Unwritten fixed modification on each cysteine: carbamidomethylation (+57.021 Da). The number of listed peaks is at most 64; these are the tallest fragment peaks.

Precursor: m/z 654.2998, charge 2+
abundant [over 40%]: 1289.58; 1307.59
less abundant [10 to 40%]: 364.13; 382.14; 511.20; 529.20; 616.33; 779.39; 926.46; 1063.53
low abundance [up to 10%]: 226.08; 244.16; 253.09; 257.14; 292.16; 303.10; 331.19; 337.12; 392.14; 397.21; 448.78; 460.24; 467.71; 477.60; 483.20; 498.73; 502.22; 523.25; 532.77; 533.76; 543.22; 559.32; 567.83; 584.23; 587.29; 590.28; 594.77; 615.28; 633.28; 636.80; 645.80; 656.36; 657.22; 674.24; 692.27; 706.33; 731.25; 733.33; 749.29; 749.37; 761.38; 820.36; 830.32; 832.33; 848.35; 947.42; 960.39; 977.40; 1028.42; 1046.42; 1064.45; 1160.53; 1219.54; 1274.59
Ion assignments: 244.16 (y2); 253.09 (internal-DH); 331.19 (y3); 364.13 (b3-H2O); 382.14 (b3); 460.24 (y4); 511.20 (b4-H2O); 529.20 (b4); 616.33 (y6); 645.80 (parent-NH3²⁺); 692.27 (b5); 749.29 (b6); 761.38 (y7-H2O); 779.39 (y7); 820.36 (a7); 848.35 (b7); 926.46 (y8); 977.40 (b8); 1046.42 (b9-H2O); 1063.53 (y9); 1064.45 (b9); 1160.53 (y10-H2O); 1307.59 (parent)
Top candidate: EDHFYGVESPK
P(correct): 99%
Mass error: +1.6 ppm
Bonds covered: 8 of 10
From protein: UDP-N-acetylglucosamine 1-carboxyvinyltransferase (murA, A0A1M5KM26)
Residues: 147-157
Species: Flavobacterium johnsoniae
Precursor neutral mass: 1306.585 Da

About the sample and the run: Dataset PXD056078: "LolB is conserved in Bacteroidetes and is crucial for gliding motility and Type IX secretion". The sample was prepared from Flavobacterium johnsoniae. Digestion protease: trypsin. The instrument was timsTOF Pro.